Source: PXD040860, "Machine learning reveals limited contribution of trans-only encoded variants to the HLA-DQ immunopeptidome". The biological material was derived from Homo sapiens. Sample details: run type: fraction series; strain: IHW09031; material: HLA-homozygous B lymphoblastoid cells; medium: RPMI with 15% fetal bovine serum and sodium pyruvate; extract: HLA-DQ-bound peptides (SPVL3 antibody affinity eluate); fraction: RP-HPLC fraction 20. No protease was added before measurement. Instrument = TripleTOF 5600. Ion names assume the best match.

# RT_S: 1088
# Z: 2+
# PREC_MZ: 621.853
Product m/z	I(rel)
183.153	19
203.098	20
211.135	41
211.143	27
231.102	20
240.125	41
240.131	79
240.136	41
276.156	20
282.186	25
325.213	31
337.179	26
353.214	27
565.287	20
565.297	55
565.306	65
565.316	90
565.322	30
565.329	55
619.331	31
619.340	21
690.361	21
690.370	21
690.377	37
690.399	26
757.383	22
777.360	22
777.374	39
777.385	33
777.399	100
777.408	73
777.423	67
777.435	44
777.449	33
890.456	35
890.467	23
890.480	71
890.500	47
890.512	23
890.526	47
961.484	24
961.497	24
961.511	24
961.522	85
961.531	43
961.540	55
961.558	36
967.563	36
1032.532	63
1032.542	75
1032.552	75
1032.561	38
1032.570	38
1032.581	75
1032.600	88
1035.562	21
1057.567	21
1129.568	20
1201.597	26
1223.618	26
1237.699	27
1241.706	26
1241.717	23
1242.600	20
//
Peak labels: y2 (276.156), y5 (619.331), y6 (690.370), y7 (777.399), y8 (890.480), y9 (961.522), y10 (1032.561), y11^2 (565.306), b2 (211.143), b3 (282.186), b4 (353.214), b10 (967.563), y6-NH3^2 (337.179), a2 (183.153), internal-PAA (240.136)
Peptide matches:
1) LPAALSATEIEK (99%)
Calculated mass: 1241.6867 Da; Matched intensity: 25%; Bond coverage: 8 of 11; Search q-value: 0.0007; Taxon: Homo sapiens; Residues whose order the peaks leave open: T8-I10, E11-K12